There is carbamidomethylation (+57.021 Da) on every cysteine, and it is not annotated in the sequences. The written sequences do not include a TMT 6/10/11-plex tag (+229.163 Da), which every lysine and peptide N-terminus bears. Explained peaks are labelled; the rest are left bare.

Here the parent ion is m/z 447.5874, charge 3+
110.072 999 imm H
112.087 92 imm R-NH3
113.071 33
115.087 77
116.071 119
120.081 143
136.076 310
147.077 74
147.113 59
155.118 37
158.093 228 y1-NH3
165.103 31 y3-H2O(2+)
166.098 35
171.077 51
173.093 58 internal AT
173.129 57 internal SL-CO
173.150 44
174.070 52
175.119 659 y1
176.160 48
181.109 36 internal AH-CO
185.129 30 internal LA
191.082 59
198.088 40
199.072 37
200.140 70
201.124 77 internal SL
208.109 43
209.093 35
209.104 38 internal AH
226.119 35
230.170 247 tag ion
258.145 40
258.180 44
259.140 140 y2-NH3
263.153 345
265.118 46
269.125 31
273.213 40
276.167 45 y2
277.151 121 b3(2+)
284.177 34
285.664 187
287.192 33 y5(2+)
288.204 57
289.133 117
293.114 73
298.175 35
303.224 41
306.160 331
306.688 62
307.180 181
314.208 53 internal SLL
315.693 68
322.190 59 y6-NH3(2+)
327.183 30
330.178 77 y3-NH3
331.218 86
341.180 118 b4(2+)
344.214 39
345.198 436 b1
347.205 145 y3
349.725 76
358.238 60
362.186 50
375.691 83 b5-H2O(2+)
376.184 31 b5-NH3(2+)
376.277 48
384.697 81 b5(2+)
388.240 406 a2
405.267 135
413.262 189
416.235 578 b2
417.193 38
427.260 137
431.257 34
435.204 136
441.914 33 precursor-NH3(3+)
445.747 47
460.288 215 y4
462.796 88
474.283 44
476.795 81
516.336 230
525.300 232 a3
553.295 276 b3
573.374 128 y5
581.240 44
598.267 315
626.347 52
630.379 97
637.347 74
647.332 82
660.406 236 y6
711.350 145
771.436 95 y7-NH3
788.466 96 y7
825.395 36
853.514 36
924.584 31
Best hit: DAHQSLLATR
Confidence: 99%
Close rivals: none in contention
Modifications: only the fixed ones | Formula: C54[13C]4H98N17[15N]O18 | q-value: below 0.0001 | Protein: Pyruvate carboxylase (Pcb, Q0E9E2) | Location: 591-600 | Protein's organism: Drosophila melanogaster | Order not fixed by the main ion series: none

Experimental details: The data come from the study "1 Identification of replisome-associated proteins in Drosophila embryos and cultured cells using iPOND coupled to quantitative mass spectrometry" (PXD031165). The biological material was derived from Drosophila melanogaster. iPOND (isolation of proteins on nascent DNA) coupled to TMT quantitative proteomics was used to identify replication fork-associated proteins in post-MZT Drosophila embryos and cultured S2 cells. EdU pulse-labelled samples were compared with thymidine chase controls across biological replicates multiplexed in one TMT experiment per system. The sample: extract: iPOND streptavidin pull-down of EdU-labelled nascent chromatin; multiplexed conditions: EdU pulse and thymidine chase replicates. The sample was digested using trypsin. These are HCD spectra.